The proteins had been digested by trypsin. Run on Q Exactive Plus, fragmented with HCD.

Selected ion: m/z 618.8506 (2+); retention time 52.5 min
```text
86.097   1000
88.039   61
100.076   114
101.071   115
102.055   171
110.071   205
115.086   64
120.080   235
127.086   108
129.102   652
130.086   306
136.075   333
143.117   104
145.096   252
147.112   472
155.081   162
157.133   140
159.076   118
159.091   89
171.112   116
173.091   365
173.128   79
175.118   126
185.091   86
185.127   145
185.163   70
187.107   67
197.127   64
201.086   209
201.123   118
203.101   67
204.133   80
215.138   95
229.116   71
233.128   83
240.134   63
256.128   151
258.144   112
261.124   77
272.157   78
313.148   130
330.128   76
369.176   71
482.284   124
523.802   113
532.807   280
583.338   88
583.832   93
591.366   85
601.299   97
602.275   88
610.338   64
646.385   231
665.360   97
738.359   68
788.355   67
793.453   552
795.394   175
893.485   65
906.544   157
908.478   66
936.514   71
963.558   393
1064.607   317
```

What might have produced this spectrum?
ATTGLFLRTEK (99%)

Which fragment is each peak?
Imm-L/I 86.097, y1-H2O 129.102, y6 793.453, y1 147.112, y8 963.558, b2 173.091, y9 1064.607, y1-NH3 130.086, y9²⁺ 532.807, a2 145.096, Imm-F 120.080, y5 646.385, Imm-E 102.055, b2-H2O 155.081, y7 906.544, b3-H2O 256.128, b4-H2O 313.148, y8²⁺ 482.284, internal TG 159.076, internal GL 171.112, y9-H2O²⁺ 523.802, y2-H2O 258.144, internal GL-CO 143.117, internal TT-H2O 185.091, internal TGL 272.157, internal TT 203.101, prec-NH3²⁺ 610.338

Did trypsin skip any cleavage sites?
Cleavage was missed after R8, for a total of 1.

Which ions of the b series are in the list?
b2.